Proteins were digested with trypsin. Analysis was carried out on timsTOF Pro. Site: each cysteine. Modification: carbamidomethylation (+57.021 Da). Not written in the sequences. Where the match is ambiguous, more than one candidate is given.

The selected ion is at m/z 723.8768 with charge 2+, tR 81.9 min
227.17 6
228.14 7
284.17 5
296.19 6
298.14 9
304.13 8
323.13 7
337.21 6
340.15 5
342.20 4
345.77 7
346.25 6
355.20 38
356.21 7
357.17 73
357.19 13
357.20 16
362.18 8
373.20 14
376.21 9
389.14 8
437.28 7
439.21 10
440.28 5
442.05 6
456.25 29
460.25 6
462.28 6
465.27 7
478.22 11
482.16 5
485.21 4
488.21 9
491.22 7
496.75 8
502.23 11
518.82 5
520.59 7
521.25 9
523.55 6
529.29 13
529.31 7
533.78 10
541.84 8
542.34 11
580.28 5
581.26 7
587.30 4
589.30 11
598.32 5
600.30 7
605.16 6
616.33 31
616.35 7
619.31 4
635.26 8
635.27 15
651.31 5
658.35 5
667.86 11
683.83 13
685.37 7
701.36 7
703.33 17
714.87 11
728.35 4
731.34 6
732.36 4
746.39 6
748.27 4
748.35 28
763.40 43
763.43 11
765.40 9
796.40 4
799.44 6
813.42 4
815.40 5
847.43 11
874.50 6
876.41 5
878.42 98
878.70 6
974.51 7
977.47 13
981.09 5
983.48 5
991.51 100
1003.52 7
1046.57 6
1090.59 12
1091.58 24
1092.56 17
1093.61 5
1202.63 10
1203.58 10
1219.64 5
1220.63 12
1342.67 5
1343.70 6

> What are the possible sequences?
NLEVLDFSGVEPK - very strong, 99%

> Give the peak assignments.
991.51 [y9+] | 878.42 [y8+] | 357.17 [b3+] | 763.40 [y7+] | 355.20 [y3-H2O+] | 616.33 [y6+] | 456.25 [b4+] | 373.20 [y3+] | 529.29 [y5+] | 1090.59 [y10+] | 714.87 [precursor-H2O++] | 1203.58 [b11+] | 439.21 [b4-NH3+] | 228.14 [b2+] | 658.35 [y12-NH3++] | 340.15 [b3-NH3+] | 598.32 [y6-H2O+] | 1219.64 [y11+] | 342.20 [int(LEV)] | 813.42 [b7-H2O+]

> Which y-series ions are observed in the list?
y3, y5, y6, y7, y8, y9, y10 and y11.

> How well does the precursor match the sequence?
The theoretical m/z is 723.8774, which gives an error of -0.8 ppm.